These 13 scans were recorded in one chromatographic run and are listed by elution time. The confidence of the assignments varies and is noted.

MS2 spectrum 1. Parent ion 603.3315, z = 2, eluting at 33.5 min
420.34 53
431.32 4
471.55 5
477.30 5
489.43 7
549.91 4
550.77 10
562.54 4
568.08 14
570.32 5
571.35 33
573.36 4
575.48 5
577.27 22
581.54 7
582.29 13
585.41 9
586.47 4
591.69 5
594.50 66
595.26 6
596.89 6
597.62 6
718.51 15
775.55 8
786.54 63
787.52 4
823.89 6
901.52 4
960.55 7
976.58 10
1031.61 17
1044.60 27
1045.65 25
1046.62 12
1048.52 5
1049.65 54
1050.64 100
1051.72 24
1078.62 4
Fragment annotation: [(431.32, "y4"), (786.54, "y8"), (420.34, "b1 +[TMTpro]-D"), (477.30, "b2 +G"), (718.51, "b4 +QL"), (775.55, "b5 +G"), (960.55, "b7 +GQ"), (1031.61, "b8 +A"), (577.27, "a3"), (594.50, "precursor-H2O^2+"), (787.52, "y8 iso1")]
Potential peptides:
#1 [TMTpro]-DGQLGGQAR (confidence 99%)
Bond coverage: 6 of 8
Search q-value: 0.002
Source protein: Circadian input-output histidine kinase CikA (DEJ46_10560, A0A5P2APJ1)
Location: 994-1002
Taxon: Streptomyces venezuelae

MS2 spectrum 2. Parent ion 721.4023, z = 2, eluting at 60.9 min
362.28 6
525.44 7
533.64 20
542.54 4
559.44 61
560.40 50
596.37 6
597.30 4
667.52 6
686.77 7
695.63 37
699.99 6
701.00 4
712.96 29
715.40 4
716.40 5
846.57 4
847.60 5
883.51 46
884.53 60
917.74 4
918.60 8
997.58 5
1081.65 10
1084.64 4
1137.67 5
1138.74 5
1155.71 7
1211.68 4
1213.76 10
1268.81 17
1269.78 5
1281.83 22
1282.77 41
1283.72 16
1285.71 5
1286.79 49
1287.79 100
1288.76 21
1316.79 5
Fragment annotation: [(559.44, "y5"), (846.57, "y8 +ATD"), (362.28, "b1 +[TMTpro]-G"), (525.44, "b2 +Y"), (596.37, "b3 +A"), (667.52, "b4 +A"), (883.51, "b6 +TD"), (1137.67, "b9-NH3")]
Potential peptides:
#1 [TMTpro]-GYAATDLSAIR (confidence 98%)
Bond coverage: 5 of 10
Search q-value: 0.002
Source protein: Arginine--tRNA ligase (argS, A0A5P2ATL6)
Location: 326-336
Taxon: Streptomyces venezuelae

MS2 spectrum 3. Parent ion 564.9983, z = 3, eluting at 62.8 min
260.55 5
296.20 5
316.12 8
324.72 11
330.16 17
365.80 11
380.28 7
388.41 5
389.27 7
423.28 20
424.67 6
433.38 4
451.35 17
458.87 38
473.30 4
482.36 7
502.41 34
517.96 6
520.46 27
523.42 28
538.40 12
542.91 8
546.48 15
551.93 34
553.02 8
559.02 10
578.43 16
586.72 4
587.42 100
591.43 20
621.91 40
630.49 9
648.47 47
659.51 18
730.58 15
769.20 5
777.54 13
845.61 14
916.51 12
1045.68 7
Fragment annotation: [(451.35, "y1 +K[TMTpro]"), (520.46, "y2 +S[Dehydrated]"), (591.43, "y3 +A"), (296.20, "y3^2+"), (648.47, "y4 +G"), (324.72, "y4^2+"), (777.54, "y5 +E"), (389.27, "y5^2+"), (482.36, "y7^2+ +DA"), (517.96, "y8^2+ +A"), (546.48, "b2 +[TMTpro]-QL"), (659.51, "b3 +I"), (730.58, "b4 +A"), (365.80, "b4^2+"), (845.61, "b5 +D"), (423.28, "b5^2+"), (916.51, "b6 +A"), (458.87, "b6^2+"), (1045.68, "b7 +E"), (523.42, "b7^2+"), (551.93, "b8^2+ +G"), (587.42, "b9^2+ +A"), (621.91, "b10^2+ +S[Dehydrated]"), (502.41, "y2-H2O"), (630.49, "y4-H2O"), (380.28, "y5-H2O^2+"), (473.30, "y7-H2O^2+"), (542.91, "b8-H2O^2+"), (578.43, "b9-H2O^2+")]
Potential peptides:
#1 [TMTpro]-QLIADAEGAS[Dehydrated]K[TMTpro] (confidence 90%)
Bond coverage: 9 of 10
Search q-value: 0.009
Source protein: Arginine biosynthesis bifunctional protein ArgJ (argJ, A0A5P2D9A4)
Location: 254-264
Taxon: Streptomyces venezuelae

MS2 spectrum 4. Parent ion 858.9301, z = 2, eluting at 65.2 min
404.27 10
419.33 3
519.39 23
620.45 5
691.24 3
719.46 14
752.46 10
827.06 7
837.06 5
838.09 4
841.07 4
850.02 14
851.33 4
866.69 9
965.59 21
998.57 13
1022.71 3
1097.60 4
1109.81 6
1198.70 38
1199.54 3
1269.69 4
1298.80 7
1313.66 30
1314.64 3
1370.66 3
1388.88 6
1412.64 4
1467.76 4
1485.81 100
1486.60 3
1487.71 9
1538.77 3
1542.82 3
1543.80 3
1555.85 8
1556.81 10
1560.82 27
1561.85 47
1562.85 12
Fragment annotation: [(752.46, "y7"), (851.33, "y8 +V"), (998.57, "y9 +F"), (1097.60, "y10 +V"), (1198.70, "y11 +T"), (1313.66, "y12 +D"), (404.27, "b1 +[TMTpro]-V"), (519.39, "b2 +D"), (620.45, "b3 +T"), (719.46, "b4 +V"), (866.69, "b5 +F"), (965.59, "b6 +V"), (1022.71, "b7 +G"), (1109.81, "b8 +S"), (1269.69, "b9 +C[Carbamidomethyl]"), (1370.66, "b10 +T"), (1485.81, "b11 +N[Deamidated]"), (1542.82, "b12 +G"), (1467.76, "b11-H2O"), (850.02, "precursor-H2O^2+"), (1199.54, "y11 iso1"), (1314.64, "y12 iso1"), (1543.80, "b12 iso1")]
Potential peptides:
#1 [TMTpro]-VDTVFVGSC[Carbamidomethyl]TN[Deamidated]GR (confidence 99%)
Bond coverage: 12 of 12
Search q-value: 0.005
Source protein: 3-isopropylmalate dehydratase large subunit (leuC, A0A5P2D0H8)
Location: 339-351
Taxon: Streptomyces venezuelae

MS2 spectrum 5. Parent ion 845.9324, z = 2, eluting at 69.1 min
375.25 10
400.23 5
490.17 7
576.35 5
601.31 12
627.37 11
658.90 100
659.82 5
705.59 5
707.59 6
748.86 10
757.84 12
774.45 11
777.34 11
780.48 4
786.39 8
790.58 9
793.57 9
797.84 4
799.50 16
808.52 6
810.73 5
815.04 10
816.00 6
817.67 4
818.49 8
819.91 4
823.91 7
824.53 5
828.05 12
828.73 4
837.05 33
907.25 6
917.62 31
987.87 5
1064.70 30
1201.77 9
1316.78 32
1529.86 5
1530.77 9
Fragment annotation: [(375.25, "y4"), (490.17, "y5 +D"), (627.37, "y6 +H"), (774.45, "y7 +F"), (576.35, "b3 +[TMTpro]-AAE"), (705.59, "b4 +E"), (818.49, "b5 +L"), (917.62, "b6 +V"), (1064.70, "b7 +F"), (1201.77, "b8 +H"), (1316.78, "b9 +D"), (707.59, "b10^2+ +P"), (808.52, "b12^2+ +TT"), (799.50, "b12-H2O^2+"), (790.58, "a5"), (837.05, "precursor-H2O^2+")]
Potential peptides:
#1 [TMTpro]-AAEELVFHDPTTG (confidence 99%)
Bond coverage: 9 of 12
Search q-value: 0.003
Source protein: ATP-dependent zinc metalloprotease FtsH (ftsH, A0A5P2D8G9)
Location: 495-507
Taxon: Streptomyces venezuelae

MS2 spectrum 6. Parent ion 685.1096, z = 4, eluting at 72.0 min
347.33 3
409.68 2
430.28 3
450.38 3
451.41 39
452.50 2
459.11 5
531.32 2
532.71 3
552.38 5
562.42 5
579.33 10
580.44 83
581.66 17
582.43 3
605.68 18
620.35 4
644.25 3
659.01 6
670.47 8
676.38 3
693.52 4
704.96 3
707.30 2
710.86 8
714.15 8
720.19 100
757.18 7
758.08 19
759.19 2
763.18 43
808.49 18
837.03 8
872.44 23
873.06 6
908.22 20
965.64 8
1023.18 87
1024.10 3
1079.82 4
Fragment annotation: [(451.41, "y1 +K[TMTpro]"), (580.44, "y2 +E"), (693.52, "y3 +I"), (347.33, "y3^2+"), (659.01, "b9^2+"), (758.08, "b11^2+ +PT"), (837.03, "b13^2+ +TG"), (872.44, "b14^2+ +A"), (908.22, "b15^2+ +A"), (965.64, "b16^2+ +N[Deamidated]"), (1023.18, "b17^2+ +D"), (1079.82, "b18^2+ +I"), (808.49, "y4 or b12^2+"), (452.50, "y1 iso1")]
Potential peptides:
#1 [TMTpro]-AAEELVFHDPTTGAAN[Deamidated]DIEK[TMTpro] (confidence 90%)
Bond coverage: 9 of 19
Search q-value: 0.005
Source protein: ATP-dependent zinc metalloprotease FtsH (ftsH, A0A5P2D8G9)
Location: 495-514
Taxon: Streptomyces venezuelae

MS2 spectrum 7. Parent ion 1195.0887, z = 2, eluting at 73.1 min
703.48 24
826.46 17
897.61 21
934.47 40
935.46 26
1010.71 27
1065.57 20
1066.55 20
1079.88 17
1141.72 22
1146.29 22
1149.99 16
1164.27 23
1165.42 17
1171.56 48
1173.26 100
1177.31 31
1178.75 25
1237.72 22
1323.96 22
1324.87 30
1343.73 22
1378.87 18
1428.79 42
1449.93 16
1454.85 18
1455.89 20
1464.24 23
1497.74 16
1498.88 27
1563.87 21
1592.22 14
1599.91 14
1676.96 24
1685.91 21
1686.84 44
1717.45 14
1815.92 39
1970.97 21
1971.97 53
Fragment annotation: [(934.47, "y9"), (1065.57, "y10 +M"), (1178.75, "y11 +L"), (1497.74, "y14 +STM"), (1685.91, "y16 +ST"), (1970.97, "y19 +GVE"), (703.48, "b4"), (1454.85, "b11"), (935.46, "y9 iso1")]
Potential peptides:
#1 [TMTpro]-LGVESTSTMLMGTGETNAER at M+1 (confidence 90%)
Bond coverage: 6 of 19
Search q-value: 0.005
Source protein: Cyclic dehypoxanthine futalosine synthase (mqnC, A0A5P2D5T8)
Location: 213-232
Taxon: Streptomyces venezuelae

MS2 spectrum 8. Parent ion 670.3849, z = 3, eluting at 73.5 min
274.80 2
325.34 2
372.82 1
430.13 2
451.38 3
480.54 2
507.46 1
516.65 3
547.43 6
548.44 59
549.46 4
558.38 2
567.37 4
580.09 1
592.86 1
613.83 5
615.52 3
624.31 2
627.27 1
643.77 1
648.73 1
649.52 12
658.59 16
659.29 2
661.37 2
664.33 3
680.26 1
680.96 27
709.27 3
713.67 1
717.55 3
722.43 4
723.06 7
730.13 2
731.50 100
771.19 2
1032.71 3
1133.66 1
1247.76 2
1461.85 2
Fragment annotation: [(451.38, "y1 +K[TMTpro]"), (548.44, "y2 +P"), (274.80, "y2^2+"), (649.52, "y3 +T"), (717.55, "b4"), (1032.71, "b7 +N[Deamidated]AE"), (1133.66, "b8 +T"), (567.37, "b8^2+"), (1247.76, "b9 +N"), (624.31, "b9^2+"), (680.96, "b10^2+ +L"), (1461.85, "b11 +T"), (731.50, "b11^2+"), (558.38, "b8-H2O^2+"), (615.52, "b9-H2O^2+"), (722.43, "b11-H2O^2+"), (549.46, "y2 iso1")]
Potential peptides:
#1 [TMTpro]-LLADN[Deamidated]AETNLTPK[TMTpro] (confidence 95%)
Bond coverage: 7 of 12
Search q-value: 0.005
Source protein: Circadian input-output histidine kinase CikA (DEJ46_10560, A0A5P2APJ1)
Location: 1356-1368
Taxon: Streptomyces venezuelae

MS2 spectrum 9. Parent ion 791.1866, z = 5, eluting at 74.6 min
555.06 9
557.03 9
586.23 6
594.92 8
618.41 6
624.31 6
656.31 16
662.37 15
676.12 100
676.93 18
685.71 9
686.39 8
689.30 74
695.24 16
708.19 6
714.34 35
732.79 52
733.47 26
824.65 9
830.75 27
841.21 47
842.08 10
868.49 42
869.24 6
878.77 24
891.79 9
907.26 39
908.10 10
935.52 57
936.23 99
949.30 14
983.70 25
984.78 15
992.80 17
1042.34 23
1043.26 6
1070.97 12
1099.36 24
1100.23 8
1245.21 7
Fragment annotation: [(676.12, "y12^2+"), (878.77, "y15^2+ +YEL"), (907.26, "y16^2+ +G"), (935.52, "y17^2+ +G"), (624.31, "y17^3+"), (686.39, "y19^3+ +SV"), (695.24, "b3 +[TMTpro]-QFN[Deamidated]"), (557.03, "b6^2+ +NFR"), (685.71, "b8^2+ +PC[Carbamidomethyl]"), (841.21, "b11^2+ +PTI"), (891.79, "b12^2+ +T"), (949.30, "b13^2+ +D"), (992.80, "b14^2+ +S"), (1042.34, "b15^2+ +V"), (1070.97, "b16^2+ +G"), (1099.36, "b17^2+ +G"), (1245.21, "b19^2+ +YE")]
Potential peptides:
#1 [TMTpro]-QFN[Deamidated]NFRPC[Carbamidomethyl]PTITDSVGGYELPADLHAQPAM[Oxidation]QR (confidence 60%)
#2 [TMTpro]-Q[Deamidated]FNNFRPC[Carbamidomethyl]PTITDSVGGYELPADLHAQPAM[Oxidation]QR (confidence 15%)
#3 [TMTpro]-QFNN[Deamidated]FRPC[Carbamidomethyl]PTITDSVGGYELPADLHAQPAM[Oxidation]QR (confidence 10%)
Source protein: Terpene synthase (DEJ51_32240, A0A5P2DT27)
Location: 314-345
Taxon: Streptomyces venezuelae

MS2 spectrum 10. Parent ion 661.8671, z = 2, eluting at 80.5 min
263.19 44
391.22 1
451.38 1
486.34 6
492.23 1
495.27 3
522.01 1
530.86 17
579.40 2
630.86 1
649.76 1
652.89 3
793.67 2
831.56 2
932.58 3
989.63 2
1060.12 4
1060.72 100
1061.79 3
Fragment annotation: [(263.19, "y2 +PF"), (391.22, "y4 +GA"), (831.56, "b5"), (932.58, "b6 +T"), (989.63, "b7 +G"), (1060.72, "b8 +A"), (530.86, "b8^2+"), (652.89, "precursor-H2O^2+"), (1061.79, "b8 iso1")]
Potential peptides:
#1 [TMTpro]-IVQDATGAPF (confidence 45%)
#2 [TMTpro]-LVQDATGAPF (confidence 45%)

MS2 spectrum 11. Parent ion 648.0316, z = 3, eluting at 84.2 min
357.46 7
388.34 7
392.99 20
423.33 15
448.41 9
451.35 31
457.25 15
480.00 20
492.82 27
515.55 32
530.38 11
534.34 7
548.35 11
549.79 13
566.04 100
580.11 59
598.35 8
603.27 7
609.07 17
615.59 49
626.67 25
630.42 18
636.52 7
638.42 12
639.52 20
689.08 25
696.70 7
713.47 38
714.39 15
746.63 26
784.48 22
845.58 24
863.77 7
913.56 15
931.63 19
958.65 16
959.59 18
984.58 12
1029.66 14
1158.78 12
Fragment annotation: [(451.35, "y1 +K[TMTpro]"), (713.47, "y3 +M[Oxidation]D"), (357.46, "y3^2+"), (784.48, "y4 +A"), (392.99, "y4^2+"), (913.56, "y5 +E"), (457.25, "y5^2+"), (984.58, "y6 +A"), (492.82, "y6^2+"), (549.79, "y7^2+ +I"), (845.58, "b5"), (423.33, "b5^2+"), (958.65, "b6 +I"), (480.00, "b6^2+"), (1029.66, "b7 +A"), (515.55, "b7^2+"), (1158.78, "b8 +E"), (580.11, "b8^2+"), (615.59, "b9^2+ +A"), (689.08, "b10^2+ +M[Oxidation]"), (548.35, "y2-H2O"), (746.63, "b11^2+ or y11-H2O^2+"), (714.39, "y3 iso1")]
Potential peptides:
#1 [TMTpro]-QIGELIAEAM[Oxidation]DK[TMTpro] (confidence 99%)
Bond coverage: 7 of 11
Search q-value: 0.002
Source protein: Chaperonin GroEL (groL, A0A5P2AT64)
Location: 155-166
Taxon: Streptomyces venezuelae

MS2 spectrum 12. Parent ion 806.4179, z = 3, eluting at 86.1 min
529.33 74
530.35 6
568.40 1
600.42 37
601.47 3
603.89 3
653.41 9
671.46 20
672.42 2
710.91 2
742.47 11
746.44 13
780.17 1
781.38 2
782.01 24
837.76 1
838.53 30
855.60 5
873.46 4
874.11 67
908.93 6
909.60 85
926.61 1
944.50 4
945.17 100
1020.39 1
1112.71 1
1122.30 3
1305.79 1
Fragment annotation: [(529.33, "y4"), (600.42, "y5 +A"), (671.46, "y6 +A"), (742.47, "y7 +A"), (855.60, "y8 +L"), (926.61, "y9 +A"), (1112.71, "y11 +DA"), (603.89, "b9^2+"), (1305.79, "b10 +V"), (746.44, "b12^2+ +DA"), (782.01, "b13^2+ +A"), (838.53, "b14^2+ +L"), (874.11, "b15^2+ +A"), (909.60, "b16^2+ +A"), (945.17, "b17^2+ +A"), (1122.30, "b20^2+ +PAW"), (653.41, "b10^2+ or y6-H2O"), (530.35, "y4 iso1"), (601.47, "y5 iso1"), (672.42, "y6 iso1")]
Potential peptides:
#1 [TMTpro]-ATTQDAQDAVDAALAAAPAWR (confidence 90%)
Bond coverage: 9 of 20
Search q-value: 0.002
Source protein: L-glutamate gamma-semialdehyde dehydrogenase (pruA, A0A5P2APZ4)
Location: 76-96
Taxon: Streptomyces venezuelae

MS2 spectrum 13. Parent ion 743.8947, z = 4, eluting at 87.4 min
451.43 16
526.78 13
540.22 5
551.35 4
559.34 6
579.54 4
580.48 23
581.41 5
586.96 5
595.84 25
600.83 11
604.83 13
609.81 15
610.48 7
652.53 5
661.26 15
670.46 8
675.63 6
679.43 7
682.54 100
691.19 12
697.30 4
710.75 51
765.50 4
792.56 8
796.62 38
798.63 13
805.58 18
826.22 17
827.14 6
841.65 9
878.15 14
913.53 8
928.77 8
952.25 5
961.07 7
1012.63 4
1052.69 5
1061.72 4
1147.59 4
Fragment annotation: [(451.43, "y1 +K[TMTpro]"), (580.48, "y2 +E"), (679.43, "y3 +V"), (1052.69, "y6 +PEF"), (526.78, "y6^2+"), (796.62, "y11^2+"), (878.15, "y12^2+ +Y"), (928.77, "y13^2+ +T"), (609.81, "b9^2+"), (691.19, "b10^2+ +Y"), (805.58, "b12^2+ +VE"), (961.07, "b15^2+ +PIT"), (1147.59, "b18^2+ +PEF"), (1012.63, "y15-H2O^2+"), (913.53, "b6-H2O"), (952.25, "b15-H2O^2+"), (682.54, "b10-H2O^2+ or y9^2+"), (581.41, "y2 iso1")]
Potential peptides:
#1 [TMTpro]-TDPEIADATYVEPITPEFVEK[TMTpro] (confidence 90%)
Bond coverage: 8 of 20
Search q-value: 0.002
Source protein: Carbamoyl phosphate synthase large chain (carB, A0A5P2C4J1)
Location: 56-76
Taxon: Streptomyces venezuelae

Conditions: Sample species: Streptomyces venezuelae. enzyme=trypsin. How were the spectra acquired? On Orbitrap Eclipse, using CID. MS2 resolution: low (0.5 m/z tolerance).